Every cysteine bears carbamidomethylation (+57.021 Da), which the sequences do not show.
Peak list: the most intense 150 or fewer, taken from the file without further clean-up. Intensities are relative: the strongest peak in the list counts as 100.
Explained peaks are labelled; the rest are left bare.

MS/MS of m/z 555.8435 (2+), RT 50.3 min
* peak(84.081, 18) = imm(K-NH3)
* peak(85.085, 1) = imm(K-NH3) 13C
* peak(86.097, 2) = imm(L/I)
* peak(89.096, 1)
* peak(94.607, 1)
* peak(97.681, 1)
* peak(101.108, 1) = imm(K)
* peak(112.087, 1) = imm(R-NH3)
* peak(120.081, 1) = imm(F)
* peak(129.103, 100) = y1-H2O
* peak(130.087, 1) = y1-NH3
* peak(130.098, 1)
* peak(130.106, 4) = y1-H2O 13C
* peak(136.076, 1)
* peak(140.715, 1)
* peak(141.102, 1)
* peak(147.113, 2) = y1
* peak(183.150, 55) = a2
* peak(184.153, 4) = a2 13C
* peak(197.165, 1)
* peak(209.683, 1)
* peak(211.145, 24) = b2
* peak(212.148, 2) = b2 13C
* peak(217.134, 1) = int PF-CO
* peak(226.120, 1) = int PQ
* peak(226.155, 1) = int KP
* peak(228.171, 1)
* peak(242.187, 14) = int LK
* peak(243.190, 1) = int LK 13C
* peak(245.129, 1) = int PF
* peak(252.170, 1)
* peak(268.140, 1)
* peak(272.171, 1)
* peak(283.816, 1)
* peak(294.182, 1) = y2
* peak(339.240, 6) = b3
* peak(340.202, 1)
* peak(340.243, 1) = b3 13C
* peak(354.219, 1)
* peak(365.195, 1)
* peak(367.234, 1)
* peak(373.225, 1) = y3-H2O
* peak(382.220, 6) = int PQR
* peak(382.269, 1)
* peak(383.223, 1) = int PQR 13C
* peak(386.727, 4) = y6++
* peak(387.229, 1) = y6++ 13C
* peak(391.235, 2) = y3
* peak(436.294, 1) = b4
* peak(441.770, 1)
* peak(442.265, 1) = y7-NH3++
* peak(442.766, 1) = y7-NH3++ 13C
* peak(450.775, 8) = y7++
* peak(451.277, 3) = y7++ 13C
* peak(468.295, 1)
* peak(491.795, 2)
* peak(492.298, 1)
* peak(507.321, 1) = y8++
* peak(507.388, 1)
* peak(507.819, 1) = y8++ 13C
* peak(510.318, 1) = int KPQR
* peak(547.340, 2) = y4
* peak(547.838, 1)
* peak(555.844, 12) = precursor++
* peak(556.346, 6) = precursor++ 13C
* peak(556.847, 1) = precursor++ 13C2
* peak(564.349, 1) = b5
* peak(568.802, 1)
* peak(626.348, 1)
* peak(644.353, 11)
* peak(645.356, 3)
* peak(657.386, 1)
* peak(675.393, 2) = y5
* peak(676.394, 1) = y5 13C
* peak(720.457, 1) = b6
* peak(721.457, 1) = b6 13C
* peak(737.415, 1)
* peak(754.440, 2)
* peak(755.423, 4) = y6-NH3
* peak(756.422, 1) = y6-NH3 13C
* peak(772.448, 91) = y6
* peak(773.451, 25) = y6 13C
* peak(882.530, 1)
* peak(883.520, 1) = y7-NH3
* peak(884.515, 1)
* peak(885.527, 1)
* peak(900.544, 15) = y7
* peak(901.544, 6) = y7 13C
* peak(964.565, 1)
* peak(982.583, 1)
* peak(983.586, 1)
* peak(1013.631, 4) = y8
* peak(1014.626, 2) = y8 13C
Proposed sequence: PLKPQRPFK [near certain]
PTMs: none
Elemental formula: C53H87N15O11
Calculated monoisotopic mass: 1109.6709 Da
Error: +1.3 ppm
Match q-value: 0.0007
Taxon: Leishmania tarentolae
Observed mass: 1109.672 Da
Termini: one end was not made by the enzyme
Order not fixed by the main ion series: none

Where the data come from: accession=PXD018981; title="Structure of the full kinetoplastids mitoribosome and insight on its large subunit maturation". Species listed for the study: Leishmania tarentolae and Trypanosoma cruzi cruzi. Protease used: trypsin. Run on Q Exactive.